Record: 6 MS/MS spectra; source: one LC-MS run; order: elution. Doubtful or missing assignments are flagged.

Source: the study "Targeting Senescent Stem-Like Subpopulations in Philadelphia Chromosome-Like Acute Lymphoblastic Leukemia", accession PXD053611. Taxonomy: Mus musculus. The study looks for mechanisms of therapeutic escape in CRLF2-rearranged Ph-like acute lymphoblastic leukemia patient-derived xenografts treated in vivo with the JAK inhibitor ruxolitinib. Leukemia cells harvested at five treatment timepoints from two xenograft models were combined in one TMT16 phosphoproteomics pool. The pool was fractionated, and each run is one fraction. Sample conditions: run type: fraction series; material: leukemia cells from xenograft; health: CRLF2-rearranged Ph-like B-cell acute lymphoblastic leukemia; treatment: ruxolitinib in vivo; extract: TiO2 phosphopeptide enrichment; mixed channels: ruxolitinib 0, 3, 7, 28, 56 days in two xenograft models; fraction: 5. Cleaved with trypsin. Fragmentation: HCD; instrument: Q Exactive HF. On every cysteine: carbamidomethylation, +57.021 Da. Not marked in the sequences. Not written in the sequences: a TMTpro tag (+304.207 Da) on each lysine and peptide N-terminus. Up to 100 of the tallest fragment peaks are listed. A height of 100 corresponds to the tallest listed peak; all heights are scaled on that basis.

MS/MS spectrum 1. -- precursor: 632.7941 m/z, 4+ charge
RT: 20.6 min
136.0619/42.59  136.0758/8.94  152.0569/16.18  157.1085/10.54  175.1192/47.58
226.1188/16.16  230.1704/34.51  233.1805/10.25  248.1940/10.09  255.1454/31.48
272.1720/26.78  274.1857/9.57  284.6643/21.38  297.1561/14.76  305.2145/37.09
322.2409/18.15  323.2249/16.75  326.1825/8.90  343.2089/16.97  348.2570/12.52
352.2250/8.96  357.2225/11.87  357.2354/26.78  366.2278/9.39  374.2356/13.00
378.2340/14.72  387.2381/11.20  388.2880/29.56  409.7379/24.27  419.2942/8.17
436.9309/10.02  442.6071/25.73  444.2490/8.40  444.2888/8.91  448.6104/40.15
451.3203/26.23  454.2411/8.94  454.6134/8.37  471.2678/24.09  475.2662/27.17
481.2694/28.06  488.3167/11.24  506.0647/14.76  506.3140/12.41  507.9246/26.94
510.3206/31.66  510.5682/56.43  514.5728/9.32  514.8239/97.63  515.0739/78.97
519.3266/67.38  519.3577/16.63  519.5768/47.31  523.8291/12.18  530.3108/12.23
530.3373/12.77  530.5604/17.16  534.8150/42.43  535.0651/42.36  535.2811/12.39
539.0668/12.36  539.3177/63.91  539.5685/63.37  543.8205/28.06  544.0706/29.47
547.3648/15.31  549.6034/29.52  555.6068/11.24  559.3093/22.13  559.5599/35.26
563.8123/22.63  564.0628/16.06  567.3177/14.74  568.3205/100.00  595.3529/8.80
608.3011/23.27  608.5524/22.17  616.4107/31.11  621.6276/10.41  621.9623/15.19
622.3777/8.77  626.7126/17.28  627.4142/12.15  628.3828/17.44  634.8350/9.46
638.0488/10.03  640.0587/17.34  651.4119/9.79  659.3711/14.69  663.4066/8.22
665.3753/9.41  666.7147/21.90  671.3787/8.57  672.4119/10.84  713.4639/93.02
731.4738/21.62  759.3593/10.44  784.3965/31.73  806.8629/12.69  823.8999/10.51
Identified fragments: 175.12 [y1+] | 272.17 [y2+] | 343.21 [y3+] | 471.27 [y4+] | 568.32 [y5+] | 284.66 [y5++] | 784.40 [y7+] | 352.23 [b3++] | 409.74 [b4++] | 157.11 [y1-H2O+] | 255.15 [y2-NH3+] | 326.18 [y3-NH3+] | 454.24 [y4-NH3+] | 444.25 [b5-H3PO4++] | 806.86 [b10-NH3++] | 823.90 [b11-H3PO4++] | 608.30 [parent-H3PO4++++] | 305.21 [whole tag] | 608.55 [parent-H3PO4++++ isotope]
Suggested sequence: RLEDS[Phospho]EREETDSEPQAPR (prob. 0.90); or RLEDSEREET[Phospho]DSEPQAPR (prob. 0.05)
From protein: Battenin (Cln3, Q61124)
Protein positions: 10-27
Precursor neutral mass: 2527.147 Da

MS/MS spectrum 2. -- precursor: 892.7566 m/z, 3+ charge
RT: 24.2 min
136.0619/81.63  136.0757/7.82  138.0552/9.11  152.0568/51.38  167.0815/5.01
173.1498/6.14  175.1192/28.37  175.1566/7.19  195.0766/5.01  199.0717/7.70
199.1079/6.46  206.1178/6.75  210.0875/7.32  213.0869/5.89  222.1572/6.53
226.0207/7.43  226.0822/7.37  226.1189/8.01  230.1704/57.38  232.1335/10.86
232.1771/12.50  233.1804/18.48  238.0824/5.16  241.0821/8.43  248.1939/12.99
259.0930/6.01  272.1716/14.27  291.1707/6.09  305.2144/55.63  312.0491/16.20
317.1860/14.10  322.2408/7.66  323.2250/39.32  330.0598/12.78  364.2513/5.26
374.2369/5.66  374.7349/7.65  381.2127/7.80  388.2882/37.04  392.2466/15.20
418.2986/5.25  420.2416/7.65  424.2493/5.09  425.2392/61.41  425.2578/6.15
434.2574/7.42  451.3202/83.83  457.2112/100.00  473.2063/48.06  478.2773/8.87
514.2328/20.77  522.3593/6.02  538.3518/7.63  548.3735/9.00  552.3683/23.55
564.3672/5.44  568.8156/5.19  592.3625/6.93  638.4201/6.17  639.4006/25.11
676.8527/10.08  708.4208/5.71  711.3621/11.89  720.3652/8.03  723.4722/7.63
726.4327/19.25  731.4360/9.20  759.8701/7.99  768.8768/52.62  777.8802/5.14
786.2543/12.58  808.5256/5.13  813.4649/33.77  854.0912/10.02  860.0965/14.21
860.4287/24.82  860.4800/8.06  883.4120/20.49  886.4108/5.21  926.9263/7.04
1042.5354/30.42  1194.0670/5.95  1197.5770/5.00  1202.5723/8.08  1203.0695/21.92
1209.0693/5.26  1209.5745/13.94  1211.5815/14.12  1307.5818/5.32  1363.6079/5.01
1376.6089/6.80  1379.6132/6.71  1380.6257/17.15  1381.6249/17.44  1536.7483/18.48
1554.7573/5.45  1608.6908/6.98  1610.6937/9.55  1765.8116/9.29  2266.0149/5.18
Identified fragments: 451.32 [y1+] | 552.37 [y2+] | 639.40 [y3+] | 726.43 [y4+] | 813.46 [y5+] | 1042.54 [y8+] | 392.25 [b1+] | 592.36 [b3+] | 374.73 [b4++] | 568.82 [b8++] | 676.85 [b10++] | 708.42 [y4-H2O+] | 731.44 [b4-NH3+] | 860.48 [b5-NH3+] | 711.36 [b11-H3PO4++] | 1536.75 [b12-H3PO4+] | 768.88 [b12-H3PO4++] | 1765.81 [b15-H3PO4+] | 883.41 [b15-H3PO4++] | 926.93 [b16-H3PO4++] | 364.25 [a1+] | 564.37 [a3+] | 860.10 [parent-H3PO4+++] | 305.21 [whole tag] | 860.43 [parent-H3PO4+++ isotope]
Suggested sequence: SSLRETTGSES[Phospho]DGGDSSSTK (prob. 0.95); or SSLRETTGS[Phospho]ESDGGDSSSTK (prob. 0.05)
Precursor neutral mass: 2675.248 Da

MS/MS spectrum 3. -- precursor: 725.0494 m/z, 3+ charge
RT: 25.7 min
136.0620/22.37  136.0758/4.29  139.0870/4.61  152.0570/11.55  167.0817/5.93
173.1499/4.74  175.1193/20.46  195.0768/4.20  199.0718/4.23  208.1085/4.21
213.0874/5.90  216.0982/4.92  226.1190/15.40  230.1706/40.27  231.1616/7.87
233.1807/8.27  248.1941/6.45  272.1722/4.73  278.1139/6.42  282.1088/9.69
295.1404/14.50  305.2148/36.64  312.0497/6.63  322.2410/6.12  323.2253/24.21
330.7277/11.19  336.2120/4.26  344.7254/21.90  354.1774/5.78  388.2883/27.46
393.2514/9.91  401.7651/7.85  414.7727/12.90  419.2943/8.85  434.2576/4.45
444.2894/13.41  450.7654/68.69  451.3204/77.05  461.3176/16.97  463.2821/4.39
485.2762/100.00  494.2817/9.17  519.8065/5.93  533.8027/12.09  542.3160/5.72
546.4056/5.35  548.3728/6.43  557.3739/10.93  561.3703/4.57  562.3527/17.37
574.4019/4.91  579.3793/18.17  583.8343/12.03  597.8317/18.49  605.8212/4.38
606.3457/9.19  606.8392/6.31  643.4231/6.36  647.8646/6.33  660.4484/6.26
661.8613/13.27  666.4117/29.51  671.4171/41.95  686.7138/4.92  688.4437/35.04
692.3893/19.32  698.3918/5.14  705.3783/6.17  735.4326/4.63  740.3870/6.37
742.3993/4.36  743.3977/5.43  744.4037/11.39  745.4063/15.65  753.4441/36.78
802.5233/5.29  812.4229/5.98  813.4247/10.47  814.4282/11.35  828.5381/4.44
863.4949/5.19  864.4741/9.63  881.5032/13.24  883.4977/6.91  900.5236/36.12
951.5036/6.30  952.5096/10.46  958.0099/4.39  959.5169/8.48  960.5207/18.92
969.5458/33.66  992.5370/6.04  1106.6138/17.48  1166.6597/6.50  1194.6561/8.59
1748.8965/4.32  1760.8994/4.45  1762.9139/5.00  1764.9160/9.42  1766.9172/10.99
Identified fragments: 451.32 [y1+] | 579.38 [y2+] | 666.41 [y3+] | 753.44 [y4+] | 881.50 [y5+] | 1106.61 [y7+] | 461.32 [b1+] | 231.16 [b1++] | 574.40 [b2+] | 688.44 [b3+] | 344.73 [b3++] | 393.25 [b4++] | 900.52 [b5+] | 450.77 [b5++] | 561.37 [y2-H2O+] | 562.35 [y2-NH3+] | 735.43 [y4-H2O+] | 863.49 [y5-H2O+] | 864.47 [y5-NH3+] | 992.54 [y6-NH3+] | 557.37 [b2-NH3+] | 671.42 [b3-NH3+] | 336.21 [b3-NH3++] | 883.50 [b5-NH3+] | 969.55 [b6-H3PO4+] | 485.28 [b6-H3PO4++] | 533.80 [b7-H3PO4++] | 1194.66 [b8-H3PO4+] | 597.83 [b8-H3PO4++] | 661.86 [b9-H3PO4++] | 705.38 [b10-H3PO4++] | 546.41 [a2+] | 660.45 [a3+] | 692.39 [parent-H3PO4+++] | 213.09 [internal PD] | 216.10 [internal QS] | 226.12 [internal PQ] | 354.18 [internal PQQ] | 305.21 [whole tag]
Suggested sequence: RLNPDS[Phospho]PQQSSQK (prob. 0.99)
Precursor neutral mass: 2172.126 Da

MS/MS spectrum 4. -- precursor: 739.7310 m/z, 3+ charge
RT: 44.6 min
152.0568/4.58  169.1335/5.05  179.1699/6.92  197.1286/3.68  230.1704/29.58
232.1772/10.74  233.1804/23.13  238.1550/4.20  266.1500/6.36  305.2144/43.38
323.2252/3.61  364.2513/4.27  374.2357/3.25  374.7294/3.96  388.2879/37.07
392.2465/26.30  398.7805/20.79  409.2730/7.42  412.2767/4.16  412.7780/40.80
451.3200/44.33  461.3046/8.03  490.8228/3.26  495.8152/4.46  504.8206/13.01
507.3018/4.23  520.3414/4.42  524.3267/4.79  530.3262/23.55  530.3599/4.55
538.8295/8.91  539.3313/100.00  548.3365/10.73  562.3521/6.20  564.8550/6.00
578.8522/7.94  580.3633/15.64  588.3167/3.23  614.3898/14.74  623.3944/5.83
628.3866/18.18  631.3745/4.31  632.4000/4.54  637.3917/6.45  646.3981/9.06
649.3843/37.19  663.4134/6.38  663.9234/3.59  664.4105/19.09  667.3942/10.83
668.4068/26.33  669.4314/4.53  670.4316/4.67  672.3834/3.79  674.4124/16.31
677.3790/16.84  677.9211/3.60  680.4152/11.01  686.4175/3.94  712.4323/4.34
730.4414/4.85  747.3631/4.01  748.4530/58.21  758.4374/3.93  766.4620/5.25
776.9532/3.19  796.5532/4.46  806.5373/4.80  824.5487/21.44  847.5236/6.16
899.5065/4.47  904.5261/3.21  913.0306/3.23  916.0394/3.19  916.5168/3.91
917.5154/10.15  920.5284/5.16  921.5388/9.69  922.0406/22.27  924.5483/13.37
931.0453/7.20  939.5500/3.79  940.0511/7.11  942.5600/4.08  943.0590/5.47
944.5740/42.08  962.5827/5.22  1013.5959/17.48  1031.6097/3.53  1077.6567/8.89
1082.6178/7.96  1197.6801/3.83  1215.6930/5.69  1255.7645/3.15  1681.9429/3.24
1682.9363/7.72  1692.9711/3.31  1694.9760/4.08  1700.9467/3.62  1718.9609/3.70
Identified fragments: 451.32 [y1+] | 580.36 [y2+] | 747.36 [y3+] | 392.25 [b1+] | 824.55 [b2+] | 412.78 [b2++] | 461.30 [b3++] | 504.82 [b4++] | 588.32 [b5++] | 562.35 [y2-H2O+] | 649.38 [y3-H3PO4+] | 748.45 [y4-H3PO4+] | 374.73 [y4-H3PO4++] | 847.52 [y5-H3PO4+] | 944.57 [y6-H3PO4+] | 806.54 [b2-H2O+] | 495.82 [b4-H2O++] | 1077.66 [b5-H3PO4+] | 539.33 [b5-H3PO4++] | 637.39 [b7-H3PO4++] | 677.38 [b7-H2O++] | 364.25 [a1+] | 796.55 [a2+] | 169.13 [internal PV-CO] | 197.13 [internal PV] | 530.36 [internal KP] | 305.21 [whole tag]
Suggested sequence: SKPSS[Phospho]PVVS[Phospho]EK (prob. 0.55); or SKPS[Phospho]SPVVS[Phospho]EK (prob. 0.45)
From protein: SAM and SH3 domain-containing protein 3 (Sash3, Q8K352)
Protein positions: 34-44
Precursor neutral mass: 2216.171 Da

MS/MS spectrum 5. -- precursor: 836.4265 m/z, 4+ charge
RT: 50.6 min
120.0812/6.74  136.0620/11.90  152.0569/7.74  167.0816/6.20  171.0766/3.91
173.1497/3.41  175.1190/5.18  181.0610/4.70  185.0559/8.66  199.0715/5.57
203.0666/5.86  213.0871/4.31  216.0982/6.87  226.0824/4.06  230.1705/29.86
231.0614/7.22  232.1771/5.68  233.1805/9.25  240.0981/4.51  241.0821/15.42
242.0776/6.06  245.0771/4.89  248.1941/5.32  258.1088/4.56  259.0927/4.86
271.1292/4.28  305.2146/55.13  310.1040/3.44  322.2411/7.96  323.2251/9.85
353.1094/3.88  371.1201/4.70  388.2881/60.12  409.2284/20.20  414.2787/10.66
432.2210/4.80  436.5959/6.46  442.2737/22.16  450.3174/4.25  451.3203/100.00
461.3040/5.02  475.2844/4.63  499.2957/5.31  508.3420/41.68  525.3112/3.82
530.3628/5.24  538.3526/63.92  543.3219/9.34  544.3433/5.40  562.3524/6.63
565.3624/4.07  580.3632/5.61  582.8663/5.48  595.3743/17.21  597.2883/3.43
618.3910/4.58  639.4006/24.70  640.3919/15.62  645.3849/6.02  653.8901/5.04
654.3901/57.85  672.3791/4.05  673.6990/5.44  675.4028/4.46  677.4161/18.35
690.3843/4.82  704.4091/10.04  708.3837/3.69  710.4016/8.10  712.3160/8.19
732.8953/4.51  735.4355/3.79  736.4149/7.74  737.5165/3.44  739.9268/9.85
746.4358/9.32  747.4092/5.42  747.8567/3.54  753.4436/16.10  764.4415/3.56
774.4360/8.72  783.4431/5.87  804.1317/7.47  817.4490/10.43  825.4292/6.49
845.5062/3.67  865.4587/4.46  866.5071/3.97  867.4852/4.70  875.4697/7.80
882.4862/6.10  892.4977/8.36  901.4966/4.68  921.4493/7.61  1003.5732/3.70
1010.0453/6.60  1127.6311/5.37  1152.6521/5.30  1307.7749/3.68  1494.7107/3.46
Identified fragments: 451.32 [y1+] | 538.35 [y2+] | 639.40 [y3+] | 753.44 [y4+] | 882.49 [y5+] | 442.27 [b1+] | 543.32 [b2+] | 690.38 [b3+] | 747.41 [b4+] | 875.47 [b5+] | 1307.77 [b6+] | 654.39 [b6++] | 436.60 [b6+++] | 746.44 [b8++] | 735.44 [y4-H2O+] | 736.41 [y4-NH3+] | 865.46 [y5-NH3+] | 525.31 [b2-H2O+] | 672.38 [b3-H2O+] | 645.38 [b6-H2O++] | 1010.05 [b13-H3PO4++] | 414.28 [a1+] | 618.39 [internal GQK] | 120.08 [imm. F] | 305.21 [whole tag]
Suggested sequence: HTFGQKPSLS[Phospho]TEDSQEENTSK (prob. 0.55); or HTFGQKPSLST[Phospho]EDSQEENTSK (prob. 0.30); or HTFGQKPS[Phospho]LSTEDSQEENTSK (prob. 0.10); or HTFGQKPSLSTEDS[Phospho]QEENTSK (prob. 0.05)
From protein: FYN-binding protein 1 (Fyb1, O35601)
Protein positions: 194-214
Precursor neutral mass: 3341.677 Da

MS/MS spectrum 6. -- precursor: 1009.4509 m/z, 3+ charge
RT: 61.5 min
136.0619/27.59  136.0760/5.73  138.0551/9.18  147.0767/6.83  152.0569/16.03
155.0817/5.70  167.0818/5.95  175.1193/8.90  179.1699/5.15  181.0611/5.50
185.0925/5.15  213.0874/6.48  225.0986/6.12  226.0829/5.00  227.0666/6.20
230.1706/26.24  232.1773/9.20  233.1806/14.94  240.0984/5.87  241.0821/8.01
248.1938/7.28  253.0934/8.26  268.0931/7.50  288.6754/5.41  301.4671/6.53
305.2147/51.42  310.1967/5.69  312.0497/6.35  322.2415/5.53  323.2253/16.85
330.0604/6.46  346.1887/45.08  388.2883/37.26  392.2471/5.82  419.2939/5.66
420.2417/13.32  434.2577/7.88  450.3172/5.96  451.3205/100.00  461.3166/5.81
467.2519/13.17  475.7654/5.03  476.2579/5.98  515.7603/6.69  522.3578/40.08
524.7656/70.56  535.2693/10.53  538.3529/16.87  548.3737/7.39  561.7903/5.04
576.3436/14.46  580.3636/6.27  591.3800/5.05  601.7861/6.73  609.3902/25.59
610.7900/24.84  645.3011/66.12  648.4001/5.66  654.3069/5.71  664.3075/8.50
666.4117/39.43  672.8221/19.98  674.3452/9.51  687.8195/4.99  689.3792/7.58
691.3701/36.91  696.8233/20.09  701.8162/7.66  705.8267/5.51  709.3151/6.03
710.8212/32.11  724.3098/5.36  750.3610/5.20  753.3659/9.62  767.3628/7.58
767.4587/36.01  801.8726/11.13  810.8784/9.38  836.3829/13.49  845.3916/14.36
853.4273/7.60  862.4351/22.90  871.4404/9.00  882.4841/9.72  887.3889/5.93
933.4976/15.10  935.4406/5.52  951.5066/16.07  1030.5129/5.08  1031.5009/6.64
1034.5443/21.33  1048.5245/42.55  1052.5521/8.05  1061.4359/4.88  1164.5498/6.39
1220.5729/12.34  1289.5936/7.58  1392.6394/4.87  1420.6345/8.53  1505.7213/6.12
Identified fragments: 451.32 [y1+] | 522.36 [y2+] | 609.39 [y3+] | 666.41 [y4+] | 767.46 [y5+] | 882.48 [y6+] | 461.32 [b1+] | 576.34 [b2+] | 288.68 [b2++] | 691.37 [b3+] | 346.19 [b3++] | 933.50 [b5+] | 467.25 [b5++] | 1048.52 [b6+] | 524.77 [b6++] | 1220.57 [b8+] | 610.79 [b8++] | 591.38 [y3-H2O+] | 648.40 [y4-H2O+] | 951.51 [y7-H3PO4+] | 476.26 [y7-H3PO4++] | 1052.55 [y8-H3PO4+] | 674.35 [b3-NH3+] | 1030.51 [b6-H2O+] | 1031.50 [b6-NH3+] | 515.76 [b6-H2O++] | 601.79 [b8-H2O++] | 1289.59 [b9-H3PO4+] | 645.30 [b9-H3PO4++] | 1420.63 [b10-H3PO4+] | 710.82 [b10-H3PO4++] | 767.36 [b11-H3PO4++] | 810.88 [b12-H3PO4++] | 305.21 [whole tag]
Suggested sequence: RDDIEDGDS[Phospho]MISSATS[Phospho]DTGSAK (prob. 0.90)
From protein: Protein polybromo-1 (Pbrm1, Q8BSQ9)
Protein positions: 490-511
Precursor neutral mass: 3025.331 Da